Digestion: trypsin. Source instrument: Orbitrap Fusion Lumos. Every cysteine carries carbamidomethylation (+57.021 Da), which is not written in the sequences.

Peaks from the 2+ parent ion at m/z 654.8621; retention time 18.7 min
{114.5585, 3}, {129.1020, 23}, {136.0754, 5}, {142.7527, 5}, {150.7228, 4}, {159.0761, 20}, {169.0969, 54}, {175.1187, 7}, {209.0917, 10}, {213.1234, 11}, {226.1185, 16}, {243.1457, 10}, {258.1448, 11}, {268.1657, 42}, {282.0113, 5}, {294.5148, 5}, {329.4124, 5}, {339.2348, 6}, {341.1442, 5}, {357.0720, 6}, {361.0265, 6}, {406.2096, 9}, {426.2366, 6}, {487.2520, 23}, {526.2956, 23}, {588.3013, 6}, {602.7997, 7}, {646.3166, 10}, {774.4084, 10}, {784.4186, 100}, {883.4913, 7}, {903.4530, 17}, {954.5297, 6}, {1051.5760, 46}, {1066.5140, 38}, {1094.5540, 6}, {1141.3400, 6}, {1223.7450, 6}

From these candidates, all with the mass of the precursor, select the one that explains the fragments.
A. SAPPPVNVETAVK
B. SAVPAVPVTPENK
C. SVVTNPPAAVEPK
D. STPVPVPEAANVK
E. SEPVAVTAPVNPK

B, peptide SAVPAVPVTPENK. b and y ions matched: 1 for A, 10 for B, 0 for C, 0 for D and 0 for E.

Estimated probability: 0.99
Assignments: y1-H2O+ (129.1020), b2+ (159.0761), internal PA (169.0969), y2-H2O+ (243.1457), b3+ (258.1448), internal AVP (268.1657), internal PEN (341.1442), b5+ (426.2366), y4+ (487.2520), y10++ (526.2956), y5+ (588.3013), y7+ (784.4186), y8+ (883.4913), y9+ (954.5297), y10+ (1051.5760)